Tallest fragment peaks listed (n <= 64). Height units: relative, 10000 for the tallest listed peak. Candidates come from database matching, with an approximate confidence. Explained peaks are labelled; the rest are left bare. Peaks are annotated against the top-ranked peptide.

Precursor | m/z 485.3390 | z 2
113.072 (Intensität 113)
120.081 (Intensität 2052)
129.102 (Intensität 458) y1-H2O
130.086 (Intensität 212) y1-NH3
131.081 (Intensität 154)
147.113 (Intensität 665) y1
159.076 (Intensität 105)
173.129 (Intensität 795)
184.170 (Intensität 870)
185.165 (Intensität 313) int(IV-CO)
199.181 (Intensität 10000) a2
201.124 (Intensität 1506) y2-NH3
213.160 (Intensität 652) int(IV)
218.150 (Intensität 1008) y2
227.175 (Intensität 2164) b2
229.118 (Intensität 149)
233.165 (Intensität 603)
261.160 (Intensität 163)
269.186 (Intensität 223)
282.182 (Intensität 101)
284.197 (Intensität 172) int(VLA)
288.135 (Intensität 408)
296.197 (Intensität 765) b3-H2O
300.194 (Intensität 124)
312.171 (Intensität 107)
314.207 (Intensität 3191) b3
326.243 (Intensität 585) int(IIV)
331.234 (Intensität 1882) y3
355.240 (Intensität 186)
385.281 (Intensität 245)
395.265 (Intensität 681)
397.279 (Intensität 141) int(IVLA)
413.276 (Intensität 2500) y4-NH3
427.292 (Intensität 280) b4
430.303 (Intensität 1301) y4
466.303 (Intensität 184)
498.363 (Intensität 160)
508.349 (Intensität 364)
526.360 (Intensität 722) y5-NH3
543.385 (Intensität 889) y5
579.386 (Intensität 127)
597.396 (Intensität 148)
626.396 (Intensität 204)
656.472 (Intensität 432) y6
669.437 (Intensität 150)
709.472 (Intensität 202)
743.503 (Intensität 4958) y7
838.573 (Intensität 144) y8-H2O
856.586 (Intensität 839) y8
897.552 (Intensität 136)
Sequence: IISIIVLAK
Confidence: near certain
Modified residues: none | Molecular formula: C47H88N10O11 | Monoisotopic mass: 968.6634 Da | Cleavages seen: 8 of 8 | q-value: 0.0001 | Source protein: Putative cysteine ligase BshC (bshC, P55342) | Protein positions: 106-114 | Species: Bacillus subtilis | Observed mass: 968.663 Da | Residues whose order the peaks leave open: none

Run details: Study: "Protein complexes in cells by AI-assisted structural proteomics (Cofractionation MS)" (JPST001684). The specimen is from Bacillus subtilis subsp. subtilis str. 168. The sample: strain: 168. The sample was digested using trypsin. Source instrument: Q Exactive.